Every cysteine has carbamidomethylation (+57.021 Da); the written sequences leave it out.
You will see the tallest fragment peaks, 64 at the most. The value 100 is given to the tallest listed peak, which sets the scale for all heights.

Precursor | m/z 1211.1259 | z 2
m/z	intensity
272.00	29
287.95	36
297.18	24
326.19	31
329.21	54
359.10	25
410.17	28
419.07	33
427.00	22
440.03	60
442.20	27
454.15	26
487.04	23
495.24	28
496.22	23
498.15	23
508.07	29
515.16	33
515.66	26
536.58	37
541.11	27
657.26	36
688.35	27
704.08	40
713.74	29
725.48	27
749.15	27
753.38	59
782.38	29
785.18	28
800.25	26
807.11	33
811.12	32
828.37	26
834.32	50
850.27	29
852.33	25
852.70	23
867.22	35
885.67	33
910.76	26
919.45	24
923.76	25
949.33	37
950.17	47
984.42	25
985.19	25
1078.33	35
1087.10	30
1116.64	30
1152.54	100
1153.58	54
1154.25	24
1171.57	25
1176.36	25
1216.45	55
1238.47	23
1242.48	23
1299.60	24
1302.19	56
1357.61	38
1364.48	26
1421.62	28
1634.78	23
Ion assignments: 850.27 -> y8; 949.33 -> y9; 1216.45 -> y12; 1634.78 -> y16; 272.00 -> b3; 410.17 -> b5-H2O; 541.11 -> b6-H2O
Best candidate: SIAVGMVETLGFPAVVEAADAM(+15.99)VK (0.90)
Modifications: oxidation on M22 | Chemical formula: C107H177N25O34S2 | Explained intensity: 11% | From protein: Carboxysome shell protein CcmK (ccmK, Q10XY1) | Order not shown by the fragments: S1-A3, V4-E8, T9-F12, P13-V15, E17-K24

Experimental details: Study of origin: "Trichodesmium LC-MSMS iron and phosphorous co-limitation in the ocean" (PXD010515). The sample was sourced from Trichodesmium erythraeum IMS101. Experimental condition: strain: IMS101. Protease for the digest: trypsin. Spectra were acquired on Orbitrap Fusion. Low-resolution MS/MS; allow 0.5 m/z on fragment masses.